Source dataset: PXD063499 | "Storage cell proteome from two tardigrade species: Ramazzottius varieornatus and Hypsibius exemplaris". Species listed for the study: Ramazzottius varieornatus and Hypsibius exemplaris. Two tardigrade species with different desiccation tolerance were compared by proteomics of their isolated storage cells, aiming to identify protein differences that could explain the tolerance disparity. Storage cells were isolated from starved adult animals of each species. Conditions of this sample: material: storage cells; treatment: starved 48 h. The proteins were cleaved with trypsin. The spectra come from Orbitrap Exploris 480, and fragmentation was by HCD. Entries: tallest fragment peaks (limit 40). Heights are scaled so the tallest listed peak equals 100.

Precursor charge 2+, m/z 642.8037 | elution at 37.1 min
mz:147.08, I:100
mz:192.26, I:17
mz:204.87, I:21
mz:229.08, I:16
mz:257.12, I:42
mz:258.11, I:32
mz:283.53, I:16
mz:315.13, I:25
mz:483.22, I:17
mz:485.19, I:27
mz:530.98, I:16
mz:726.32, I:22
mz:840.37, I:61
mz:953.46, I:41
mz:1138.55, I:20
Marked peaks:
m/z 147.08: y1 +Q
m/z 485.19: b4
m/z 726.32: b6 +LQ
m/z 840.37: b7 +N
m/z 953.46: b8 +I
m/z 1138.55: b10 +GQ
m/z 257.12: y2-H2O
m/z 258.11: y2-NH3
m/z 315.13: y3-NH3
Leading candidate: AM(ox)EHLQNIGQQ
Assignment confidence: 0.95
Mods: oxidation on M2
Precursor error: +0.0 ppm
Backbone bonds with an ion: 5 of 10
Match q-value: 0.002
Stretches of unproven order: A1-H4, L5-Q6, G9-Q10